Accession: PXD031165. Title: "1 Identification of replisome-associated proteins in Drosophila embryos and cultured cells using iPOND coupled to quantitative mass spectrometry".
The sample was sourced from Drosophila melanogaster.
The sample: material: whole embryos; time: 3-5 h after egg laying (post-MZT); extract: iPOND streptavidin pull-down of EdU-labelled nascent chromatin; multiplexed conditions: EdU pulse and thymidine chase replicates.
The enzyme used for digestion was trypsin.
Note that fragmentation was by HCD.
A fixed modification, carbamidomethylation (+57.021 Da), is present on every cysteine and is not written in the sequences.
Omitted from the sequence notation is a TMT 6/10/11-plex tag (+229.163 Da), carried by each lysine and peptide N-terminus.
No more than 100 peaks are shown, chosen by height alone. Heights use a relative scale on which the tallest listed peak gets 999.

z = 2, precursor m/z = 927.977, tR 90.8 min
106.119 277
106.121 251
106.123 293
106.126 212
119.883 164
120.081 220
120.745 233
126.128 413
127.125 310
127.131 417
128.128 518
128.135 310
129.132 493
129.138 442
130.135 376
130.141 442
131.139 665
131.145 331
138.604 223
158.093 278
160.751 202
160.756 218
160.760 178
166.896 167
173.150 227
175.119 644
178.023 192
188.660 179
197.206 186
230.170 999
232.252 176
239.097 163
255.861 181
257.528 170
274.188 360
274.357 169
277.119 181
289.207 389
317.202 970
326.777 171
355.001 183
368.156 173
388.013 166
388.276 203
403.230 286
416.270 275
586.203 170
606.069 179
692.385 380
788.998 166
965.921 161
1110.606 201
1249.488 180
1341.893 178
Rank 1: SVFEIMSSNLDEVR 0.90
Mods: only the fixed ones
Intensity explained: 61%
Backbone bonds with an ion: 6 of 13
Taxon: Drosophila melanogaster
Precursor neutral mass: 1853.939 Da
Order not shown by the fragments: F3-E4, I5-D11
Marked peaks:
* 120.081 = imm(F)
* 126.128 = reporter ion
* 127.125 = reporter ion
* 127.131 = reporter ion
* 128.128 = reporter ion
* 128.135 = reporter ion
* 129.132 = reporter ion
* 129.138 = reporter ion
* 130.135 = reporter ion
* 130.141 = reporter ion
* 131.139 = reporter ion
* 131.145 = reporter ion
* 158.093 = y1-NH3
* 175.119 = y1
* 230.170 = cleaved tag
* 274.188 = y2
* 289.207 = a1
* 317.202 = b1
* 388.276 = a2
* 403.230 = y3
* 416.270 = b2
* 692.385 = b4